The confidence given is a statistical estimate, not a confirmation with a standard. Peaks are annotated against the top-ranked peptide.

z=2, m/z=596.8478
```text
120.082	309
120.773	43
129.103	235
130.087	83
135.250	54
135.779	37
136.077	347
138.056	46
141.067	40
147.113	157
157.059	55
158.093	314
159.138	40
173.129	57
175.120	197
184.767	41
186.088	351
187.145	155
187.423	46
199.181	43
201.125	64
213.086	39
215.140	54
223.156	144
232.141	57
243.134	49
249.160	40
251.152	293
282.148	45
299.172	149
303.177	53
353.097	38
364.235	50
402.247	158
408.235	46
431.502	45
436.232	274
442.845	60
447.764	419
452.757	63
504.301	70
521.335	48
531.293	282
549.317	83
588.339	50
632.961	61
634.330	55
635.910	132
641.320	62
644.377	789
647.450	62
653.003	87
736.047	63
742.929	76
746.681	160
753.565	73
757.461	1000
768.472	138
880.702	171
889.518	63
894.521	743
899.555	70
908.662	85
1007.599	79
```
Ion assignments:
y1 +R	175.120
y2 +G	232.141
y3 +A	303.177
y4 +V	402.247
y5 +E	531.293
y6 +L	644.377
y7 +L	757.461
y8 +H	894.521
y8^2+	447.764
y9 +L	1007.599
y9^2+	504.301
b2 +NA	186.088
b3 +L	299.172
b4 +H	436.232
b5 +L	549.317
b3-NH3	282.148
a2	158.093
a4	408.235
prec-NH3^2+	588.339
LE-CO internal	215.140
LH-CO internal	223.156
LE internal	243.134
LH internal	251.152
LHL internal	364.235
Candidate sequences:
#1 NALHLLEVAGR | firm
Mods: none
Chemical formula: C52H89N17O15
Monoisotopic mass: 1191.6724 Da
Intensity explained: 62%
Observed mass: 1191.681 Da

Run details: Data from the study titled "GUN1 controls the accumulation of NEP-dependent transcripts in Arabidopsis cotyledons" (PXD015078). The sample comes from Arabidopsis thaliana. Peptides were produced with trypsin as the protease. The peptides were measured on Q Exactive.